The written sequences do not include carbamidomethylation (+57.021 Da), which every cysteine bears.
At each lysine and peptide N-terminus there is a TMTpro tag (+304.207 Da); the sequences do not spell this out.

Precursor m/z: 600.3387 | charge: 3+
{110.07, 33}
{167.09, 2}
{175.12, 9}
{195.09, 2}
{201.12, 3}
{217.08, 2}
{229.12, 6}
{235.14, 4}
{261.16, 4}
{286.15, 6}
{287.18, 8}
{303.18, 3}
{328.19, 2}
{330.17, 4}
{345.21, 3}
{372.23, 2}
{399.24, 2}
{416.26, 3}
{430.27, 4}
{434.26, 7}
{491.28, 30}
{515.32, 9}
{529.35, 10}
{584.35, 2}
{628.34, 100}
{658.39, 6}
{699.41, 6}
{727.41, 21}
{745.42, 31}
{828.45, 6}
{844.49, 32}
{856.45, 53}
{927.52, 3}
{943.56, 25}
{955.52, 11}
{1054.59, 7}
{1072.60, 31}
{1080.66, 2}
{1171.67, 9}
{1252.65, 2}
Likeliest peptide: EGHVEVVSELIQR - 0.99
Mods: only the fixed ones; Formula: C72[13C]7H132N20[15N]2O25; Calculated mass: 1797.9910 Da; Error: +1.8 ppm; Cleavages seen: 12 of 12; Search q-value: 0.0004; Organism: Python bivittatus; Precursor neutral mass: 1797.994 Da; Order not shown by the fragments: none
What each peak is:
628.34: b3
856.45: b5
110.07: immonium H
844.49: y7
745.42: y6
1072.60: y9
491.28: b2
943.56: y8
727.41: b4
955.52: b6
529.35: y4
1171.67: y10
175.12: y1
1054.59: b7
434.26: b1
229.12: int. VE
699.41: a4
658.39: y5
828.45: a5
286.15: y2-NH3
330.17: int. SEL
927.52: a6
201.12: int. VE-CO
303.18: y2
416.26: y3
167.09: int. GH-CO
217.08: int. SE
328.19: int. VEV
399.24: y3-NH3
195.09: int. GH
1252.65: b9-H2O

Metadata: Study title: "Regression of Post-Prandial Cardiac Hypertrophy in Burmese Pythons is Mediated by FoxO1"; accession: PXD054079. Organism(s): Python bivittatus. The sample: material: heart ventricle tissue; mixed: pooled feeding timepoints (TMT multiplex). Digestion of the proteins employed trypsin. Instrument used: Q Exactive HF-X. Multiply charged fragments may be listed at their singly charged m/z, since the data were charge-deconvoluted.